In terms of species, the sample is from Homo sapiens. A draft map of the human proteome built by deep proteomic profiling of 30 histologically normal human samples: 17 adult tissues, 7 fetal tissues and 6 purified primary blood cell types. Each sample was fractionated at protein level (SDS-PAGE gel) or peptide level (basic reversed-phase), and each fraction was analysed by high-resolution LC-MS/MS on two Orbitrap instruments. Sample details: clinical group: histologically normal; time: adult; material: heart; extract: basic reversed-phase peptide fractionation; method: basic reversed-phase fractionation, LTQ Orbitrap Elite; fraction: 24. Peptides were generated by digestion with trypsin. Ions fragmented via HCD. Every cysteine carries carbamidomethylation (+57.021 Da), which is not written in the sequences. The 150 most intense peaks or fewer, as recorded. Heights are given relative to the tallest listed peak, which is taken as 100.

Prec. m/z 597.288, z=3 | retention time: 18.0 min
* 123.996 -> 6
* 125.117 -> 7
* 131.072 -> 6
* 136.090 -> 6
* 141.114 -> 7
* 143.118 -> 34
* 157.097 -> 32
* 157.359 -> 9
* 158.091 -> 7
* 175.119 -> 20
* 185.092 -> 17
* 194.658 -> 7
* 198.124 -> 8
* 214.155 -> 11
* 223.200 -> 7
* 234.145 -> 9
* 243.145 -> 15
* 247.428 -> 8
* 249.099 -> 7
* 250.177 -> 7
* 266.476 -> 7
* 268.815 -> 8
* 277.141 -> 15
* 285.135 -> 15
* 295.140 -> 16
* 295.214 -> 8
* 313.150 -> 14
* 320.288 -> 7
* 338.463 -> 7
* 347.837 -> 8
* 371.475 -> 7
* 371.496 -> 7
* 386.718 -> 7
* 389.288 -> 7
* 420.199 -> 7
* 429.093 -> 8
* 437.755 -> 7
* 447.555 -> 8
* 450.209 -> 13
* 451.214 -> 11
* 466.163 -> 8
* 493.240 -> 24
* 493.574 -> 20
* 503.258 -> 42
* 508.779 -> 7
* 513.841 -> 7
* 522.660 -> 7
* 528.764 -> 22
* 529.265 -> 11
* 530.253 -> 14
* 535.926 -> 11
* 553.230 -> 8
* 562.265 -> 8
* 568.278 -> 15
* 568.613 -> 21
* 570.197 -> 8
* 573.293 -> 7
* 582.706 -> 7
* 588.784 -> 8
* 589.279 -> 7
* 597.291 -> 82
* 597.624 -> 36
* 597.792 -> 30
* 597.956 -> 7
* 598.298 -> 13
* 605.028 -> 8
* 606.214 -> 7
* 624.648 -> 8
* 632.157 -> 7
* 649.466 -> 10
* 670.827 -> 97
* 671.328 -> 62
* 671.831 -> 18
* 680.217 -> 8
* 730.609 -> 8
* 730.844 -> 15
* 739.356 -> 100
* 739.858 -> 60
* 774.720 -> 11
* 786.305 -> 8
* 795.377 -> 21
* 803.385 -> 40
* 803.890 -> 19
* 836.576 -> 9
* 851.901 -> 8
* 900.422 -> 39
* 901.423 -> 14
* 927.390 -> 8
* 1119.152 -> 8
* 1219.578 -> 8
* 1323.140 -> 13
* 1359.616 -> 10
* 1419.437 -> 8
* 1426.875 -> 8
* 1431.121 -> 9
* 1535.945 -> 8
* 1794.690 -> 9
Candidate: SPQHFHRPGNEPSSGR
Confidence: 99%
Runners-up: -
Modifications: none
Monoisotopic mass: 1788.8404 Da
Intensity explained: 59%
Observed mass: 1788.842 Da
Annotated peaks: 175.119 is y1, 503.258 is y5, 900.422 is y9, 528.764 is y10^2+, 670.827 is y12^2+, 739.356 is y13^2+, 493.240 is y13^3+, 803.385 is y14^2+, 535.926 is y14^3+, 568.278 is y15^3+, 185.092 is b2, 313.150 is b3, 450.209 is b4, 158.091 is y1-NH3, 588.784 is y11-NH3^2+, 730.844 is y13-NH3^2+, 295.140 is b3-H2O, 157.097 is a2, 597.291 is prec^3+, 285.135 is internal HF, 493.574 is y13^3+ 13C, 529.265 is y10^2+ 13C, 568.613 is y15^3+ 13C, 597.624 is prec^3+ 13C, 597.956 is prec^3+ 13C2, 671.328 is y12^2+ 13C, 671.831 is y12^2+ 13C2, 739.858 is y13^2+ 13C, 803.890 is y14^2+ 13C, 901.423 is y9 13C